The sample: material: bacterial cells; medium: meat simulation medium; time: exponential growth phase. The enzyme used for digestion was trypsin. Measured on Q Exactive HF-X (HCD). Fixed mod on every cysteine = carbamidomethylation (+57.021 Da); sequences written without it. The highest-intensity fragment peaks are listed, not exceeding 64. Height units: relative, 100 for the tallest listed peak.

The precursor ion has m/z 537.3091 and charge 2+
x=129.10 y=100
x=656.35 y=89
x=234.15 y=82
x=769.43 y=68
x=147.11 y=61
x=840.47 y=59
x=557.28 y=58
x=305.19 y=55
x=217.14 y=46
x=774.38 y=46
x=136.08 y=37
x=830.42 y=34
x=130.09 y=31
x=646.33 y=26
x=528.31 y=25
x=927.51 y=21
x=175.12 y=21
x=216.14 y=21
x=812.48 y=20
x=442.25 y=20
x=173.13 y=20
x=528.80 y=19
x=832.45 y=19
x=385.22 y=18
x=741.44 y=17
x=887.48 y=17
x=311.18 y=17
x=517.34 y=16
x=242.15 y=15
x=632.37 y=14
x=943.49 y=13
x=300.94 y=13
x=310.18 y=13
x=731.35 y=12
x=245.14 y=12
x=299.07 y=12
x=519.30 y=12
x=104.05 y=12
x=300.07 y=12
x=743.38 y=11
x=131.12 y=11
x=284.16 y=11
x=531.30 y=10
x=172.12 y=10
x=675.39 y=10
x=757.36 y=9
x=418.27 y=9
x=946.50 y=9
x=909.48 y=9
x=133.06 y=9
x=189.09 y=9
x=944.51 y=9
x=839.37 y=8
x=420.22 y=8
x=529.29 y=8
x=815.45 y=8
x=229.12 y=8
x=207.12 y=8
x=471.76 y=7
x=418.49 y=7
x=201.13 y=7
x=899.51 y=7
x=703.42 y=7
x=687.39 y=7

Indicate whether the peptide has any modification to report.
Yes, the peptide carries deamidation on N4.

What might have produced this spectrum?
RAVN(+0.98)DVIASK
Probability correct: 0.98
Competing matches: none

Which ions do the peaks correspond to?
y_1-H2O 129.10 | b_6 656.35 | y_2 234.15 | b_7 769.43 | y_1 147.11 | b_8 840.47 | b_5 557.28 | y_3 305.19 | y_1-NH3 130.09 | prec-H2O++ 528.31 | b_9 927.51 | y_2-H2O 216.14 | a_8 812.48 | b_4 442.25 | prec-NH3++ 528.80 | b_7++ 385.22 | a_7 741.44 | y_5 517.34 | y_6 632.37 | y_4 418.27 | b_9-H2O 909.48 | a_9 899.51

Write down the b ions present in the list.
b4, b5, b6, b7, b8 and b9.

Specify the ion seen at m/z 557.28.
Identity of m/z 557.28: b_5 - the first 5 residues (RAVND), charge 1+.

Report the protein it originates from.
Aldehyde-alcohol dehydrogenase (CKN69_12380, A0A2R8A1J6, Carnobacterium divergens), residues 240 to 249 (not unique: other genes encoding it, 2).

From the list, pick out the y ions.
y1, y2, y3, y4, y5 and y6.